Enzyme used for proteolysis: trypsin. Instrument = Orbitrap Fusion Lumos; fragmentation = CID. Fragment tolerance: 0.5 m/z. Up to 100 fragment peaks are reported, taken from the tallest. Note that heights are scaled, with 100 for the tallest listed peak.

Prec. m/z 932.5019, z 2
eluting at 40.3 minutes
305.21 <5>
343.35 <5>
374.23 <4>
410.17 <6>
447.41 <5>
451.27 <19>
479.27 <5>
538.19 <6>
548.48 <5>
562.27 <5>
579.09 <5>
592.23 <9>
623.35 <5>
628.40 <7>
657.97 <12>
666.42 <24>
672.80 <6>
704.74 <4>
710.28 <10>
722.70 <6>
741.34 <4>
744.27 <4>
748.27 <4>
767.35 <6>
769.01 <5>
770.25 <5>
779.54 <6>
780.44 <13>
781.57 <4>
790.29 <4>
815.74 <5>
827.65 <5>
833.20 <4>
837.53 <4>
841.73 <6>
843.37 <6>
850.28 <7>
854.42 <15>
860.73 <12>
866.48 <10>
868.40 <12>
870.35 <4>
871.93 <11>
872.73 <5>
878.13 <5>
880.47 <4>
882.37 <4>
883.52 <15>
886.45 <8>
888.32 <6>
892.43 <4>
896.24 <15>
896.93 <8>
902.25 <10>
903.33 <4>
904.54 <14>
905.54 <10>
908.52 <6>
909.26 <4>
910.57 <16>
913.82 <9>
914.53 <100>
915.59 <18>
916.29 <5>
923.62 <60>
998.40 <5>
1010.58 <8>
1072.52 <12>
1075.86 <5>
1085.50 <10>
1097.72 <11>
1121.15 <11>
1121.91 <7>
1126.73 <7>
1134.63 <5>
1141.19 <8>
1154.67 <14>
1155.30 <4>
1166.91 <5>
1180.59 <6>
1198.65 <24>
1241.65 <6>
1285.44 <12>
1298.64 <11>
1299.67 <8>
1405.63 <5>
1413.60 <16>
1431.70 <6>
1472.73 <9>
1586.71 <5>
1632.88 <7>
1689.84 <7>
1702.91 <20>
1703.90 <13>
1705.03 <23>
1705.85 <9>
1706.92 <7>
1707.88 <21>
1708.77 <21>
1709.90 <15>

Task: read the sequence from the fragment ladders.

With a charge of 2+, the precursor at m/z 932.5019 amounts to 1862.989 Da as a neutral molecule.

From the C-terminus, the y series, with water plus one proton (19.018) as its origin:
y 666.42: +647.40 = residues not identified by this step
y 779.54: +113.12 = L/I
y 866.48: +86.94 = S
y 1010.58: +144.10 = a gap consistent with G + S
y 1097.72: +87.14 = S
y 1154.67: +56.95 = G
y 1241.65: +86.98 = S
y 1298.64: +56.99 = G
y 1472.73: +174.09 = tentatively S + S
Remaining mass between the last y ion and MH+: 391.27 = S with the terminal +304.21

Start at 1.007 (a proton) and follow the b series from the N-terminus:
b2 479.27: +478.26 = tentatively S + S, after taking off the terminal +304.21
b4 623.35: +144.08 = a gap consistent with G + S
b5 710.28: +86.93 = S
b6 767.35: +57.07 = G
b7 854.42: +87.07 = S
b9 998.40: +143.98 = a gap consistent with G + S
b10 1085.50: +87.10 = S
b11 1198.65: +113.15 = L/I
b12 1285.44: +86.79 = S
b13 1413.60: +128.16 = Q
Going from the last b ion to the whole peptide (MH+ minus water): 432.39 = K(+304.21)

From b 479.27, y 1472.73 and the neutral mass: 87.00 = S
From b 479.27, y 1298.64 and the neutral mass: 87.09 = S

The steps fix [TMTpro]-SSSGSGS[gap 143.98]SLSQK[TMTpro], where a mass stands for residues that they leave open. L = Leu or Ile.

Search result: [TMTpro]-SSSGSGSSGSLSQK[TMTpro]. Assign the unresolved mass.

SG accounts for the 143.98 gap (calc. 144.053).
Total: 1862.983 Da calculated, 1862.989 Da from the precursor.

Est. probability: 99%
What each peak is:
| m/z | ion |
|---|---|
| 666.42 | y3 |
| 1198.65 | b11 |
| 451.27 | y1 or a2 |
| 1413.60 | b13 |
| 854.42 | b7 |
| 1154.67 | y9 |
| 1285.44 | b12 |
| 1097.72 | y8 |
| 1298.64 | y11 |
| 710.28 | b5 |
| 866.48 | y5 |
| 1085.50 | b10 |
| 1472.73 | y13 |
| 1299.67 | y11 iso1 |
| 1010.58 | y7 |
| 767.35 | b6 |
| 779.54 | y4 |
| 1241.65 | y10 |
| 538.19 | a3 |
| 1180.59 | b11-18 |
| 623.35 | b4 |
| 479.27 | b2 |
| 562.27 | y2-17 |
| 998.40 | b9 |
| 548.48 | b3-18 |